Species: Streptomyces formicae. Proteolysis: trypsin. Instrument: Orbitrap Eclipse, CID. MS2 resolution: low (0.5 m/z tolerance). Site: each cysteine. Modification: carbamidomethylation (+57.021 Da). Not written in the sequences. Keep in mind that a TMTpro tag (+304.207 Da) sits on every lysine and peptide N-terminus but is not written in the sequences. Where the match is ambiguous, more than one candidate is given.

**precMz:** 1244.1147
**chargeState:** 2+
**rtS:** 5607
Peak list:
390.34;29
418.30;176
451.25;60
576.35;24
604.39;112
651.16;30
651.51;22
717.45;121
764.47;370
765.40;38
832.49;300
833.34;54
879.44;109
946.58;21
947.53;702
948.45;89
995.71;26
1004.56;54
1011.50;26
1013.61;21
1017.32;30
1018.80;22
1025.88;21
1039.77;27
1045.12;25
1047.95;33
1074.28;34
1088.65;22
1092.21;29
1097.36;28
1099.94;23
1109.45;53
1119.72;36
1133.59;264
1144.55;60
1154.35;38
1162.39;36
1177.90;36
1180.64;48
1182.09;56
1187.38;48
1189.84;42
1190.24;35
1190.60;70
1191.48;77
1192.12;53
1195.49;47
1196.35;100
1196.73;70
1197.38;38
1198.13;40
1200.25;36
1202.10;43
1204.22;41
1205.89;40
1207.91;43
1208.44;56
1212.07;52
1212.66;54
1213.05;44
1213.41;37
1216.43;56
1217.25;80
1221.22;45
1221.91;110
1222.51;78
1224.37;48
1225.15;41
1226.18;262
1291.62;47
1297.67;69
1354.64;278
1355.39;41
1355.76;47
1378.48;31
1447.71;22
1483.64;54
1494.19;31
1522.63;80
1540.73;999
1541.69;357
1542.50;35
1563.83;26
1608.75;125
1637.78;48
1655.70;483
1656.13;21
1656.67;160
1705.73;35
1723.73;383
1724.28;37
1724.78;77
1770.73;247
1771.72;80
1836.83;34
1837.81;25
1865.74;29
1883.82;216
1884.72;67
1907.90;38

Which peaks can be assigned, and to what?
y3 451.25
y6 764.47
y7 879.44
y9 1109.45
y11 1297.67
y12 1354.64
y13 1483.64
y14 1540.73
y15 1655.70
y16 1770.73
y17 1883.82
b1 418.30
b2 604.39
b3 717.45
b4 832.49
b5 947.53
b6 1004.56
b7 1133.59
b8 1190.60
b9 1291.62
b12 1608.75
b13 1723.73
b14 1836.83
b15 1907.90
y14-H2O 1522.63
y15-H2O 1637.78
y17-H2O 1865.74
b13-H2O 1705.73
a1 390.34
a2 576.35
y6 isotope 765.40
b4 isotope 833.34
b5 isotope 948.45
y14 isotope 1541.69
y16 isotope 1771.72
b14 isotope 1837.81
y17 isotope 1884.72

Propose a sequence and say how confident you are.
LWLDDGEGTSTEDLAELYR
Confidence: firm

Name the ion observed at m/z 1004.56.
The peak at m/z 1004.56 comes from b6, that is, the first 6 residues (LWLDDG), charge 1+.

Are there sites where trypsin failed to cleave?
No.